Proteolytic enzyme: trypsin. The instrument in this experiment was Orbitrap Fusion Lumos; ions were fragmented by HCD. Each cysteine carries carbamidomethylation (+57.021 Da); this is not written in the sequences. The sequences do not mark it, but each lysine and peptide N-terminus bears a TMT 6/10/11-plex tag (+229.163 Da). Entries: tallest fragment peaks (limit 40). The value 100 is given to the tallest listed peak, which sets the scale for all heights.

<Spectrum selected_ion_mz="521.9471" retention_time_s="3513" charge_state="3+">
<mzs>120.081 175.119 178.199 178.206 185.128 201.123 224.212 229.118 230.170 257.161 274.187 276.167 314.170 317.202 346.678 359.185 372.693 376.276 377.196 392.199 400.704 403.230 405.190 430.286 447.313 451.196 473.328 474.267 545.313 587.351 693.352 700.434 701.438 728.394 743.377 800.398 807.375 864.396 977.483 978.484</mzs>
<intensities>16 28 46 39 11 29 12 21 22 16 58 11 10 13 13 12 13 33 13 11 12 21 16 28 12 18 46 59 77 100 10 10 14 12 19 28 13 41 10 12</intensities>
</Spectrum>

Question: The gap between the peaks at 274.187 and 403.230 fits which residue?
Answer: Gap: 129.043 | Match: glutamate (E) | Residue mass: 129.043

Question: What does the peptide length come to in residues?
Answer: Peptide length = 12 residues.

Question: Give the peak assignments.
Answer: 175.12 -> y1 +R; 274.19 -> y2 +V; 403.23 -> y3 +E; 474.27 -> y4 +A; 587.35 -> y5 +I; 700.43 -> y6 +I; 317.20 -> b1 +S; 430.29 -> b2 +L; 545.31 -> b3 +D; 807.38 -> b5 +M(ox)D; 864.40 -> b6 +G; 977.48 -> b7 +I; 257.16 -> y2-NH3; 743.38 -> b5-CH4SO; 800.40 -> b6-CH4SO; 185.13 -> internal IA; 201.12 -> internal LD-CO; 229.12 -> internal LD; 314.17 -> internal IAE; 230.17 -> cleaved tag; 978.48 -> b7 iso1

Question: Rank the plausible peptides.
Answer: SLDM(ox)DGIIAEVR (prob. 0.99)

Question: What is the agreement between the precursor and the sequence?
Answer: The m/z calculates to 521.9465, so the error is +1.1 ppm.

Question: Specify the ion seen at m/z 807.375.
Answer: m/z: 807.375 | Ion: b5 | Description: the first 5 residues (SLDMD), charge 1+

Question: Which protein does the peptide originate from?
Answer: Keratin, type II cytoskeletal 8 (Krt8, P11679), residues 259 to 270.

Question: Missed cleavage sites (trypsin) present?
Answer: Missed cleavages: none.